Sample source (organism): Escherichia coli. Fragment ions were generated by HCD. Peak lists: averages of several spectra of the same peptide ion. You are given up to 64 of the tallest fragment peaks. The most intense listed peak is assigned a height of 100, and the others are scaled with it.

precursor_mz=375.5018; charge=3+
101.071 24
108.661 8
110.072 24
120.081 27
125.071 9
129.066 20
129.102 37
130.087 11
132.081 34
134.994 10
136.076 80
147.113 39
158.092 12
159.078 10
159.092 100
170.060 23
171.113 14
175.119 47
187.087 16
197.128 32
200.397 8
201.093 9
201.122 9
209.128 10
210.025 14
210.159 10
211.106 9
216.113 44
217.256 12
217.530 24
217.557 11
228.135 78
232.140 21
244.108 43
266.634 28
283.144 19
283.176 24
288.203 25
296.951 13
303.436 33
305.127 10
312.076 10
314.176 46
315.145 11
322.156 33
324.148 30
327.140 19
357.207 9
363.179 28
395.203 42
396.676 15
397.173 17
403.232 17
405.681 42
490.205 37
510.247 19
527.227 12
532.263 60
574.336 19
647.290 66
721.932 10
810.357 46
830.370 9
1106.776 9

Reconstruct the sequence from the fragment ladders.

In neutral form, the 3+ precursor at m/z 375.5018 has a mass of 1123.484 Da.

y ladder as read from the C-terminus, with water plus a proton (19.018) as the base:
y1 175.119: +156.101 = R
y2 232.140: +57.021 = G
y3 395.203: +163.063 = Y
y4 532.263: +137.060 = H
y5 647.290: +115.027 = possibly D
y6 810.357: +163.067 = Y
Gap between the last y ion and the whole peptide (MH+): 314.13 = a mass that would fit Q + W

From the N-terminus, the b series, with one proton (1.007) as its origin:
b 129.066: +128.059 = a mass that would fit Q, or A + G
b 315.145: +186.079 = W

These singly charged ions give only part of the sequence: [128.059 Da]WY[115.027 Da]HYGR.

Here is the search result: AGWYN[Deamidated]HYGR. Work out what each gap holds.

The gap of 128.059 is AG, calculated 128.059.
The gap of 115.027 is N[Deamidated], calculated 115.027.
Peptide mass: 1123.484 Da (calculated).

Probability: 0.99
Identified fragments: a_2 at 101.071; Imm-H at 110.072; b_2 at 129.066; Imm-Y at 136.076; y_1-NH3 at 158.092; Imm-W at 159.092; y_1 at 175.119; internal-GW-CO at 216.113; y_2 at 232.140; internal-GW at 244.108; y_4^2 at 266.634; b_3 at 315.145; y_5^2 at 324.148; y_3 at 395.203; y_6^2 at 405.681; y_7-NH3^2 at 490.205; y_8^2 at 527.227; y_4 at 532.263; y_5 at 647.290; y_6 at 810.357